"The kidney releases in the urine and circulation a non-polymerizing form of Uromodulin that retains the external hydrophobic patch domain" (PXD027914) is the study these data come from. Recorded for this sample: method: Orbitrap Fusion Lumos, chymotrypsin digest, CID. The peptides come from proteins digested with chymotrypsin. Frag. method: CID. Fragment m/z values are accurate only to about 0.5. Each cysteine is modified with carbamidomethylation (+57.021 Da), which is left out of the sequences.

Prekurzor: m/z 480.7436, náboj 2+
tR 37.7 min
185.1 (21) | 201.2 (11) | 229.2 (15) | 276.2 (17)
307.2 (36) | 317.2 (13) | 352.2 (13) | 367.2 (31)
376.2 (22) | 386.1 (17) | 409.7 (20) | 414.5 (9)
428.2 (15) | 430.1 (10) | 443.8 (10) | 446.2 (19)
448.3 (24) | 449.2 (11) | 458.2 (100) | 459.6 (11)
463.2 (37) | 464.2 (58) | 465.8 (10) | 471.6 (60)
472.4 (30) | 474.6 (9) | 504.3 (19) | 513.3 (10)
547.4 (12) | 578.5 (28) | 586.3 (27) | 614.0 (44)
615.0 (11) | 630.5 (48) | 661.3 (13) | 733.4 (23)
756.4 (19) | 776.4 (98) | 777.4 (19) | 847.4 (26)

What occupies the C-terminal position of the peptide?
Tryptophan, symbol W.

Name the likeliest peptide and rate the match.
IADNVKDW
Confidence: high

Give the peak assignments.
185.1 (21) b2 | 201.2 (11) ? | 229.2 (15) ? | 276.2 (17) ?
307.2 (36) ? | 317.2 (13) ? | 352.2 (13) ? | 367.2 (31) ?
376.2 (22) ? | 386.1 (17) ? | 409.7 (20) ? | 414.5 (9) ?
428.2 (15) ? | 430.1 (10) ? | 443.8 (10) ? | 446.2 (19) ?
448.3 (24) y3 | 449.2 (11) ? | 458.2 (100) ? | 459.6 (11) ?
463.2 (37) ? | 464.2 (58) ? | 465.8 (10) ? | 471.6 (60) prec-H2O^2
472.4 (30) ? | 474.6 (9) ? | 504.3 (19) ? | 513.3 (10) b5
547.4 (12) y4 | 578.5 (28) ? | 586.3 (27) ? | 614.0 (44) ?
615.0 (11) ? | 630.5 (48) ? | 661.3 (13) y5 | 733.4 (23) ?
756.4 (19) b7 | 776.4 (98) y6 | 777.4 (19) y6 iso1 | 847.4 (26) y7